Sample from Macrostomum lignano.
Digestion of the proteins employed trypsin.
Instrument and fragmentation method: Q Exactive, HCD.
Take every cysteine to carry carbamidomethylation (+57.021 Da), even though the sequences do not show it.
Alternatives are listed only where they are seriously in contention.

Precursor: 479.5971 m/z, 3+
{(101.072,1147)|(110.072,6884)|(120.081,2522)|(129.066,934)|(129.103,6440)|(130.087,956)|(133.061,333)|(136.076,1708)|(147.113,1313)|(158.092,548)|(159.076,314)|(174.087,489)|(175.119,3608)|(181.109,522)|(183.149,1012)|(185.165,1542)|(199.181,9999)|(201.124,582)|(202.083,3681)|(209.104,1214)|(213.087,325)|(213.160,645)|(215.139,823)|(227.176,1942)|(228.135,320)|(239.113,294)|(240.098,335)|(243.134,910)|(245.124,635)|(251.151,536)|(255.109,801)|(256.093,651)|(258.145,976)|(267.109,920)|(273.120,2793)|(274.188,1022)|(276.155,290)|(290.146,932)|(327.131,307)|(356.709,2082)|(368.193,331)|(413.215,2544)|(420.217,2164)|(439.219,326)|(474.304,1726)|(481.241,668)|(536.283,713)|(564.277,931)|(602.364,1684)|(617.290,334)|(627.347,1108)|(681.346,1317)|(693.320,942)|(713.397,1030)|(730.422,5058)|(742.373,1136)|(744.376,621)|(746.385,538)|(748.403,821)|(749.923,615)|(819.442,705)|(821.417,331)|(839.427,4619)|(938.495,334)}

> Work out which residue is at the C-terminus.
The residue is lysine (K).

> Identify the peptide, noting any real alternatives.
LINSAVPDTIHEK - 99%

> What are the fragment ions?
199.181: a2; 110.072: imm. H; 129.103: y1-H2O; 839.427: y7; 273.120: internal NSA; 413.215: y3; 420.217: y7^2; 227.176: b2; 147.113: y1; 742.373: y6; 627.347: y5; 258.145: y2-H2O; 130.087: y1-NH3; 693.320: internal PDTIHE; 564.277: internal PDTIH; 255.109: internal NSA-H2O; 481.241: internal TIHE; 938.495: y8; 821.417: y7-H2O; 276.155: y2

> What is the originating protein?
Uncharacterized protein (BOX15_Mlig000734g5, A0A267FM63), residues 170 to 182; the same sequence is also encoded elsewhere (other genes: 1).

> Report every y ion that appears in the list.
y1, y2, y3, y5, y6, y7 and y8.